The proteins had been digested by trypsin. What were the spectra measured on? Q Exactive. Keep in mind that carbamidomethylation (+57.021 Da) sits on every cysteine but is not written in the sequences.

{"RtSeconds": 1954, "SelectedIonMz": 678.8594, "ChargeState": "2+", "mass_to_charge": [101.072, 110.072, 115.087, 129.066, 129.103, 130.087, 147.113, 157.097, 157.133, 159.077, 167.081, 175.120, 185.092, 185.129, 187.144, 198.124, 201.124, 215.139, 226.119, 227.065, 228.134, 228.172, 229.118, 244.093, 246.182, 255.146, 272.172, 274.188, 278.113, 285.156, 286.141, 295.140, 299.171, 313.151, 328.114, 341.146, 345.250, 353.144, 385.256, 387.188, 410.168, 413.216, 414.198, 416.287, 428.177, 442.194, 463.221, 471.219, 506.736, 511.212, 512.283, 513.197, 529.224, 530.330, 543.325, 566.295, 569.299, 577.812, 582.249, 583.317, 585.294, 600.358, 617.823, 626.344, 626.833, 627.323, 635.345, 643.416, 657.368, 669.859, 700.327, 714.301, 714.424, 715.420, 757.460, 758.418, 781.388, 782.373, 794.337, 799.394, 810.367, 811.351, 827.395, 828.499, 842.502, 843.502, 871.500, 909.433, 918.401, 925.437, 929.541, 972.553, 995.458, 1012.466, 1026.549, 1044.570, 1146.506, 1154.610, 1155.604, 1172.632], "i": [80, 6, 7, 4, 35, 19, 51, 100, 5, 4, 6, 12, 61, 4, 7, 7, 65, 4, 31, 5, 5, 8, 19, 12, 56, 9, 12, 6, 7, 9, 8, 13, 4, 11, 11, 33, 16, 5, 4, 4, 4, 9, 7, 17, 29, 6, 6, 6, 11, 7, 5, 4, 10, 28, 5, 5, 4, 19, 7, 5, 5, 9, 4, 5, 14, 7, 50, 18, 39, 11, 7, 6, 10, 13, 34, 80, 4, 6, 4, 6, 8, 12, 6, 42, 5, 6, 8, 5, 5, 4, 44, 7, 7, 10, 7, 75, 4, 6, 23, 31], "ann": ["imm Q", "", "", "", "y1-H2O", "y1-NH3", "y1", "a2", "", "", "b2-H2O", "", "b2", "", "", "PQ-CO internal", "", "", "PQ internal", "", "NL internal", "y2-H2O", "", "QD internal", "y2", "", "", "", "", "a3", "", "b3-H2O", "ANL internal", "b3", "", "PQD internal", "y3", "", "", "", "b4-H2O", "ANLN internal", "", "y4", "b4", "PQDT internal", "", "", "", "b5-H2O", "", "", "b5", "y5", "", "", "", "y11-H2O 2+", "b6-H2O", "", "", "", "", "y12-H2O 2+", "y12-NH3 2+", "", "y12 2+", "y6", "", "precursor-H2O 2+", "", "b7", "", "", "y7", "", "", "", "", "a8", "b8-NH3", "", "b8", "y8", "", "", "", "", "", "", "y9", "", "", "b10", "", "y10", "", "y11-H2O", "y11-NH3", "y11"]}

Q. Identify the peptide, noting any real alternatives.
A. SPQDTANLNAVVK
Probability: 99%
Alternative assignments: none
Probably mixed in: DLGTGKEQSM[Oxidation]TITGGSALPR/3 at m/z 679.01, with 175.120 = y1, 229.118 = b2, 272.172 = y2, 286.141 = b3, 385.256 = y3, 387.188 = b4, 543.325 = y5, 657.368 = y7, 758.418 = y8, 871.500 = y9, 972.553 = y10